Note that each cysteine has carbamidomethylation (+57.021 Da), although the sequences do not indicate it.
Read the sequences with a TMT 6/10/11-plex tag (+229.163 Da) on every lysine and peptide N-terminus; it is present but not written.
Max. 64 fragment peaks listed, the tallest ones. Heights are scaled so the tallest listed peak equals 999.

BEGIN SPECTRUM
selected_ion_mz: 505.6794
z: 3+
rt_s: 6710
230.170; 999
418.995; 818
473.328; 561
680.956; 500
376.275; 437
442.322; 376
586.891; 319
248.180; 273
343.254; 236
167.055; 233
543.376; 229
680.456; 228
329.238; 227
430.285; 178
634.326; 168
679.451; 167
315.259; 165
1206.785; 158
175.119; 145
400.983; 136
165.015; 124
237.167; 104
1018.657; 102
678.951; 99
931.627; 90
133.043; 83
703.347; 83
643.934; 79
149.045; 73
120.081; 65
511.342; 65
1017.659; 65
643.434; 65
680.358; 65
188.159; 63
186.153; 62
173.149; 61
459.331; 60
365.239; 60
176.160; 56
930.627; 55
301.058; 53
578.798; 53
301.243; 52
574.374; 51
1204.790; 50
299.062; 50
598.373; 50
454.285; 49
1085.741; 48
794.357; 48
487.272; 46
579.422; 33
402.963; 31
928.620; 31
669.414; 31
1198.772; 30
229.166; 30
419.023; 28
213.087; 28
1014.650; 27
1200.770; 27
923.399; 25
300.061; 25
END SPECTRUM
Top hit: ISPAALKK, probability 98%
Mods: only the fixed ones | Formula: C62[13C]12H130N13[15N]3O16 | Error: -0.0 ppm | Explained intensity: 30% | Backbone bonds with an ion: 5 of 7 | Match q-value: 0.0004 | From protein: Pyrroline-5-carboxylate reductase 2 (PYCR2, Q96C36) | Organism: Homo sapiens | Measured neutral mass: 1514.016 Da
Identified fragments: y1 (376.275); y4++ (459.331); y6 (1085.741); y6++ (543.376); y7++ (586.891); b1 (343.254); b2 (430.285); b4 (598.373); b5 (669.414); a1 (315.259); cleaved tag (230.170)

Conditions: The sample originates from Homo sapiens. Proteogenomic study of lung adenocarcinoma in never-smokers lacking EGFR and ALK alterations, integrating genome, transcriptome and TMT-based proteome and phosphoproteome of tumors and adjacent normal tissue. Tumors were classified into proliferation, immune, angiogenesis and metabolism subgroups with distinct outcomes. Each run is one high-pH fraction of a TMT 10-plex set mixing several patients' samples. Sample conditions: material: lung tissue; clinical group: never-smoker lung adenocarcinoma without EGFR or ALK alteration; extract: tryptic peptides, high-pH reversed-phase fraction, global proteome; fraction: 6. The proteins were cleaved with trypsin. The instrument was Q Exactive, and the fragmentation method was HCD.